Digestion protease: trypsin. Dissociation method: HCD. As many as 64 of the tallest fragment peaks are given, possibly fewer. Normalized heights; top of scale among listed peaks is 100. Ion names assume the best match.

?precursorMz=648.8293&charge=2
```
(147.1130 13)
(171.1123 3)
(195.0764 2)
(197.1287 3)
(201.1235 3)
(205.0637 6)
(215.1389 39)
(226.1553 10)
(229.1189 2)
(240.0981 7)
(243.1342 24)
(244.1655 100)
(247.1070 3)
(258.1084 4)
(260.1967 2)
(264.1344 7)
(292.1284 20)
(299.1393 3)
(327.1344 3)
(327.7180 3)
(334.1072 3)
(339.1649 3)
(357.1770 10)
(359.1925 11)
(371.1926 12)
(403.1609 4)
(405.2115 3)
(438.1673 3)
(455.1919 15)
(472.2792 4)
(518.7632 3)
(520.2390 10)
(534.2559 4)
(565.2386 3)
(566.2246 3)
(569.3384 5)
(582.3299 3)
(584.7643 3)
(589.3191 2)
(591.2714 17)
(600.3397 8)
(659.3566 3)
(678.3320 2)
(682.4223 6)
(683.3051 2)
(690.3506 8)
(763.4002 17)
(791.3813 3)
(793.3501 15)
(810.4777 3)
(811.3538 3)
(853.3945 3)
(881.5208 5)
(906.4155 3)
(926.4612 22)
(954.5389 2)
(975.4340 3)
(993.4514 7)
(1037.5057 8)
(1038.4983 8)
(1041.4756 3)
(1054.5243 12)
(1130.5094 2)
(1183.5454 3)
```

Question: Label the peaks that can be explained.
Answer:
147.11 y_1
201.12 internal ID-28
215.14 a_2
226.16 y_2-18
229.12 internal ID
240.10 internal EQ-18
243.13 b_2
244.17 y_2
258.11 internal EQ
264.13 internal QY-28
292.13 internal QY
299.14 internal YY-28
327.13 internal YY
357.18 internal QID
359.19 y_3
371.19 b_3
455.19 internal QYY
472.28 y_4
518.76 y_8-18^2+
520.24 internal YQID
534.26 b_4
582.33 y_5-18
600.34 y_5
763.40 y_6
926.46 y_7
1054.52 y_8

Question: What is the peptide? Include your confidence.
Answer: LEQYYQIDPK (high)
Probably co-isolated: LRELGIQAASDTVGETER, 3+, precursor 649.01. Ions: y_3 405.21, b_5 569.34, y_5 591.27, b_6 682.42, b_8 881.52, y_8 906.42, y_9 993.45